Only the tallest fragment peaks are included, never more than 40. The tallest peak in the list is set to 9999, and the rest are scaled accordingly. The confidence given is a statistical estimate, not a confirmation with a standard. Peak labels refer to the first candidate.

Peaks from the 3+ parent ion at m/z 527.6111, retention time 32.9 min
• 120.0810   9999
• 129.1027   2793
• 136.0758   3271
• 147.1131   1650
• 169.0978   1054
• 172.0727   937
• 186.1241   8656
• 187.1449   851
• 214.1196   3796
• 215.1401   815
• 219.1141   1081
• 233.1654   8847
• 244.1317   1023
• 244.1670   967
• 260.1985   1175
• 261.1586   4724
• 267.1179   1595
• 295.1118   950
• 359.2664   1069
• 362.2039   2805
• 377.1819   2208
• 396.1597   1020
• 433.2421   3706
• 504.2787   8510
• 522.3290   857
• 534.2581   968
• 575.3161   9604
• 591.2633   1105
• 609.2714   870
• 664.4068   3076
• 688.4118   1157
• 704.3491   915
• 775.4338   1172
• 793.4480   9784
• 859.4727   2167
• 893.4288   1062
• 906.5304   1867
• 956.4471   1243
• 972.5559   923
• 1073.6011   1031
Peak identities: y1 147.11; y2 261.16; y3 362.20; y4 433.24; y5 504.28; y6 575.32; y7 688.41; y9 859.47; y10 972.56; y11 1073.60; b2 214.12; b3 377.18; b5 609.27; b8 893.43; y1-H2O 129.10; y2-NH3 244.13; b5-H2O 591.26; b6-H2O 704.35; a2 186.12; internal GN 172.07; internal TL-CO 187.14; internal TL 215.14; internal YM-CO 267.12; internal YM 295.11; internal YMT 396.16; immonium Y 136.08
Proposed peptide: NVYMTLGNLAAATNK, high
Modified residues: none; Elemental formula: C68H113N19O22S; Mass error: +5.5 ppm; Cleavages seen: 12 of 14; Protein match: 5,10-methylenetetrahydromethanopterin reductase (mer, Q6M159); Residues: 41-55; Taxon: Methanococcus maripaludis; Neutral mass: 1579.811 Da

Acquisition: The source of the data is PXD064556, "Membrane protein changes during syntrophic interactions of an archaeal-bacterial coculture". The study's record names Nitratidesulfovibrio vulgaris str. Hildenborough and Methanococcus maripaludis S2. Recorded for this sample: treatment: monoculture; material: whole cells; medium: CCMA medium, anaerobic, 37 °C; time: stationary phase. Proteins were digested with trypsin. Fragmentation: HCD; instrument: Orbitrap Exploris 480.